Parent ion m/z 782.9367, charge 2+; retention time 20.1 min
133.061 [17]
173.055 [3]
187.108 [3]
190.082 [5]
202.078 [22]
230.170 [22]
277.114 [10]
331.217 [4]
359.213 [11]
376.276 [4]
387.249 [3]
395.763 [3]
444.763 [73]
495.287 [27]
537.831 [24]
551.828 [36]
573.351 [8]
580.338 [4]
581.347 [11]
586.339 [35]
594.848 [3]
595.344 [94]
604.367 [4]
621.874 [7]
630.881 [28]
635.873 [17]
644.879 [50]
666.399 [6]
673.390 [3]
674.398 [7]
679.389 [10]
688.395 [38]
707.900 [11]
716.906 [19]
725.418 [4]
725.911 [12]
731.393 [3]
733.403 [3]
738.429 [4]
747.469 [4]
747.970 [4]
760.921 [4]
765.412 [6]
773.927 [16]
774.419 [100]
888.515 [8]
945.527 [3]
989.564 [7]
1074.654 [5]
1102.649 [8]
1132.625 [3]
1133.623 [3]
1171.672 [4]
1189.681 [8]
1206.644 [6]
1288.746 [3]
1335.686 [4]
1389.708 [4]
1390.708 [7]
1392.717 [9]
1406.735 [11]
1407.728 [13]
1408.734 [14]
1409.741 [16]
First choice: [+229.1629]-EGK[+229.1629]DTISVSGN
Reliability: 90%
Modified residues: a TMT 6/10/11-plex tag on the N-terminus and a TMT 6/10/11-plex tag on K3
Matched intensity: 63%
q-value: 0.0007
Precursor neutral mass: 1563.859 Da
Specificity: one end was not made by the enzyme
Fragment matches:
133.061	y1
173.055	y2-NH3
187.108	SV internal
190.082	y2
230.170	cleaved tag
277.114	y3
331.217	a1
359.213	b1
495.287	b5(2+)
551.828	b6(2+)
586.339	b7-H2O(2+)
595.344	b7(2+)
635.873	b8-H2O(2+)
644.879	b8(2+)
679.389	b9-H2O(2+)
688.395	b9(2+)
707.900	b10-H2O(2+)
716.906	b10(2+)
773.927	prec-H2O(2+)
774.419	prec-NH3(2+)
888.515	b4
989.564	b5
1074.654	a6
1102.649	b6
1171.672	b7-H2O
1189.681	b7
1206.644	y10
1288.746	b8

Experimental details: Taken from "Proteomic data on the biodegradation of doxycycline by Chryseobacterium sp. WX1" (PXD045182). The origin of the sample is Chryseobacterium sp. P567. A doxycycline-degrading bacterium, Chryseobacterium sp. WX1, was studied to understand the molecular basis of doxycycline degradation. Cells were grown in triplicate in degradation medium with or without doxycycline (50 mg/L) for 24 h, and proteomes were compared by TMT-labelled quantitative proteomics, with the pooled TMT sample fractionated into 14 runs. Sample conditions: strain: WX1; material: cells; time: 24 h; medium: doxycycline degradation medium. Digestion of the proteins employed trypsin. The spectra come from Orbitrap Exploris 480, and fragmentation was by HCD.